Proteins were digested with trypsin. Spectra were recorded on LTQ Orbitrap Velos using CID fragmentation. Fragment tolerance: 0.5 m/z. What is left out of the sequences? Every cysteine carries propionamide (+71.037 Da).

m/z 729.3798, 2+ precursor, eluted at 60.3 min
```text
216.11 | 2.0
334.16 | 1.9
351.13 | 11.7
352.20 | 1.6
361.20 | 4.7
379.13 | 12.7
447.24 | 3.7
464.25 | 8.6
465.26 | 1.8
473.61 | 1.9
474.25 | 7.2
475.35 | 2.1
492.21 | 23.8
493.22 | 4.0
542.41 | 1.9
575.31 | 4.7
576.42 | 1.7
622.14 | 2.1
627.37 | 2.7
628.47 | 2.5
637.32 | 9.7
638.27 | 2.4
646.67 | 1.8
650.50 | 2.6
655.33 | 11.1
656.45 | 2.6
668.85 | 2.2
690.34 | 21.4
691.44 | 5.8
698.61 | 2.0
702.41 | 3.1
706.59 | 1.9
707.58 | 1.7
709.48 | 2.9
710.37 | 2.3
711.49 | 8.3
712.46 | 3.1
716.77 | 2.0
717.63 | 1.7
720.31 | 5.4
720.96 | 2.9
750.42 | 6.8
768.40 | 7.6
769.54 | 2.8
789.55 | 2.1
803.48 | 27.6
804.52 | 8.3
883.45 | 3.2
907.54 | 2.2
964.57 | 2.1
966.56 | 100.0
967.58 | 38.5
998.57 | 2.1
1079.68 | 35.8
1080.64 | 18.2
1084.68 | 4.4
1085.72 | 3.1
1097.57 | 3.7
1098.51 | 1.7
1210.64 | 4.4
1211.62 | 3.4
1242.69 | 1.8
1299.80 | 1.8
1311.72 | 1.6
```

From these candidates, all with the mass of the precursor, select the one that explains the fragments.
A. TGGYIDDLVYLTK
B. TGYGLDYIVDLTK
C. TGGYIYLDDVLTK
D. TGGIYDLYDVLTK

The answer is C.

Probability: 99%
Peak labels:
216.11: b3
351.13: a4
379.13: b4
464.25: a5
474.25: b5-H2O
475.35: b5-H2O M+1
492.21: b5
493.22: b5 M+1
575.31: y5
576.42: y5 M+1
627.37: a6
637.32: b6-H2O
638.27: b6-H2O M+1
650.50: y11^2
655.33: b6
656.45: b6 M+1
690.34: y6
691.44: y6 M+1
720.31: precursor-H2O^2
750.42: b7-H2O
768.40: b7
769.54: b7 M+1
803.48: y7
804.52: y7 M+1
883.45: b8
966.56: y8
967.58: y8 M+1
998.57: b9
1079.68: y9
1080.64: y9 M+1
1097.57: b10
1098.51: b10 M+1
1210.64: b11
1211.62: b11 M+1
1311.72: b12